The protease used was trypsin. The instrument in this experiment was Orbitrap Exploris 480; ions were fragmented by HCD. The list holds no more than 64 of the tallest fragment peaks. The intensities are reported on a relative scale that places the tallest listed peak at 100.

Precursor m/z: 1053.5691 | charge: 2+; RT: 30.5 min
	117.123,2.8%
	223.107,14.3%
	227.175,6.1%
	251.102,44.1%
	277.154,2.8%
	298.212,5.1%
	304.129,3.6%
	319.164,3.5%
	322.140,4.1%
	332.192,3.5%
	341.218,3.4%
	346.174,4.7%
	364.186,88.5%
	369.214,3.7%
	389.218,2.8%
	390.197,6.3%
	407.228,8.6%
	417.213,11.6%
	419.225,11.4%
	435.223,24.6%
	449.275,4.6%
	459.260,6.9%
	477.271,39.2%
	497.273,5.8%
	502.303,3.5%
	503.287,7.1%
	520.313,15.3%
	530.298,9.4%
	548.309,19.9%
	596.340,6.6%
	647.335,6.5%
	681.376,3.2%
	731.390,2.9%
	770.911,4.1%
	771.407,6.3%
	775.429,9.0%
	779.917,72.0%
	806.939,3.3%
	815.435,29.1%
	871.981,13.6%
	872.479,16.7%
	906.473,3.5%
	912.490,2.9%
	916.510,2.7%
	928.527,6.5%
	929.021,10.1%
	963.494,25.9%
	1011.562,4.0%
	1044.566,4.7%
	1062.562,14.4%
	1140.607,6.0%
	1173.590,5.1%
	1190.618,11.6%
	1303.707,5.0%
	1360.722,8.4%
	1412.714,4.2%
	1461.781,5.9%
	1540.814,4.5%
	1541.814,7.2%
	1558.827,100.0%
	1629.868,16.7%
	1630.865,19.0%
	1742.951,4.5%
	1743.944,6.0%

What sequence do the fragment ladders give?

The precursor is at m/z 1053.5691, its charge is 2+, and its neutral mass is 2105.124 Da.

y series from the C-terminal end, starting value H2O + H+ (19.018):
y? 332.192: +313.174 = a gap that this step does not resolve
y? 419.225: +87.033 = S
y? 647.335: +228.110 = possibly D + L/I, or E + V, or M + P (order not shown)
y? 775.429: +128.094 = K
y? 906.473: +131.044 = M
y? 963.494: +57.021 = G
y? 1062.562: +99.068 = V
y? 1190.618: +128.056 = Q
y? 1303.707: +113.089 = L/I
y? 1360.722: +57.015 = G
y? 1461.781: +101.059 = T
y? 1558.827: +97.046 = P
y? 1629.868: +71.041 = A
y? 1742.951: +113.083 = L/I
Subtracting the last y ion from MH+: 363.18 = a gap that this step does not resolve

b series, N-terminal end first, starting from the mass of a proton (1.007):
b2 251.102: +250.095 = possibly C + F, or S + Y (order not shown)
b3 364.186: +113.084 = L/I
b4 477.271: +113.085 = L/I
b5 548.309: +71.038 = A
b? 916.510: +368.201 = a gap that this step does not resolve
b? 1044.566: +128.056 = Q

So far the sequence reads {250.095}LLAPTGLQVGMK{228.110}S{313.174}, with masses in place of the unread parts. Read L as L or I.

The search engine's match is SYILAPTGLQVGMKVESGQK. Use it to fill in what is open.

SY accounts for the 250.095 gap (calc. 250.095).
VE accounts for the 228.110 gap (calc. 228.111).
GQK accounts for the 313.174 gap (calc. 313.175).
Its calculated mass is 2105.119 Da, and the precursor gives 2105.124.

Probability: 0.99
Peak labels: 223.11 [a2], 227.18 [int. IL], 251.10 [b2], 277.15 [int. YI], 298.21 [int. ILA], 332.19 [y3], 341.22 [int. LQV], 346.17 [b3-H2O], 364.19 [b3], 369.21 [int. PTGL], 419.23 [y4], 449.28 [a4], 459.26 [b4-H2O], 477.27 [b4], 497.27 [int. PTGLQ], 520.31 [a5], 530.30 [b5-H2O], 548.31 [b5], 596.34 [int. PTGLQV], 647.34 [y6], 731.39 [y14 2+], 770.91 [y15-H2O 2+], 771.41 [y15-NH3 2+], 775.43 [y7], 779.92 [y15 2+], 815.44 [y16 2+], 871.98 [y17 2+], 872.48 [y17 2+ iso1], 906.47 [y8], 916.51 [b9], 928.53 [y18 2+], 929.02 [y18 2+ iso1], 963.49 [y9], 1044.57 [b10], 1062.56 [y10], 1173.59 [y11-NH3], 1190.62 [y11], 1303.71 [y12], 1360.72 [y13], 1461.78 [y14], 1540.81 [y15-H2O], 1541.81 [y15-H2O iso1], 1558.83 [y15], 1629.87 [y16], 1630.87 [y16 iso1], 1742.95 [y17], 1743.94 [y17 iso1]